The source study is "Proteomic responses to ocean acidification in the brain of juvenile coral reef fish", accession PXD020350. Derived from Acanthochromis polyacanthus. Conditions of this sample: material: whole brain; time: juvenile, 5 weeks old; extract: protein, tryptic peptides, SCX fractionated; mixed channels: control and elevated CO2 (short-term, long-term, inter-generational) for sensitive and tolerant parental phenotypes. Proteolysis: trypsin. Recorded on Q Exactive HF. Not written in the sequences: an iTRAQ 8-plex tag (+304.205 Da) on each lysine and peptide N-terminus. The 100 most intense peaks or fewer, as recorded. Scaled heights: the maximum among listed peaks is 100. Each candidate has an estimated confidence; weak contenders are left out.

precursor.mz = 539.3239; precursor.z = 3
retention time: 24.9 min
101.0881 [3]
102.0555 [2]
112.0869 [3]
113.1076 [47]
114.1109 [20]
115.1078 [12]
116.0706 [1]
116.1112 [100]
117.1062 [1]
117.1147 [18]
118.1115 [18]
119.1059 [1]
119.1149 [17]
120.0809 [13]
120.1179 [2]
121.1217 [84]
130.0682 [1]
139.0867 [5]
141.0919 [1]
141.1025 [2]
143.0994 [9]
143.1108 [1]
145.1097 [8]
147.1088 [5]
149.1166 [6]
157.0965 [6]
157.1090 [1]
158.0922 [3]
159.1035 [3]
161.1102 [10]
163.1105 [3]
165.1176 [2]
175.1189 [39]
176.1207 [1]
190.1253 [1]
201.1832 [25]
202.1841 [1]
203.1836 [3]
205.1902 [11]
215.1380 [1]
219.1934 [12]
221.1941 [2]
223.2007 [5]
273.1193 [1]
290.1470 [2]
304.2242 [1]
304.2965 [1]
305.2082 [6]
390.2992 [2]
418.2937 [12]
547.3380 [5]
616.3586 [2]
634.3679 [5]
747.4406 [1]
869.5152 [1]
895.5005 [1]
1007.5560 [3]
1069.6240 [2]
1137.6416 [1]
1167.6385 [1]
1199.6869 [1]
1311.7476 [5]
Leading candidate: IESLFKDR
Estimated probability: 99%
Modified residues: only the fixed ones; Calculated monoisotopic mass: 1614.9555 Da; Precursor error: -3.5 ppm; Backbone bonds with an ion: 6 of 7; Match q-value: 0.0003; Taxon: Acanthochromis polyacanthus
Identified fragments: 175.12 -> y1+ | 290.15 -> y2+ | 869.52 -> y4+ | 1069.62 -> y6+ | 418.29 -> b1+ | 547.34 -> b2+ | 634.37 -> b3+ | 747.44 -> b4+ | 157.11 -> y1-H2O+ | 158.09 -> y1-NH3+ | 273.12 -> y2-NH3+ | 616.36 -> b3-H2O+ | 390.30 -> a1+ | 102.06 -> Imm-E | 112.09 -> Imm-R-NH3 | 113.11 -> reporter | 114.11 -> reporter | 115.11 -> reporter | 116.11 -> reporter | 117.11 -> reporter | 117.11 -> reporter | 118.11 -> reporter | 119.11 -> reporter | 119.11 -> reporter | 120.12 -> reporter | 121.12 -> reporter | 176.12 -> y1+ 13C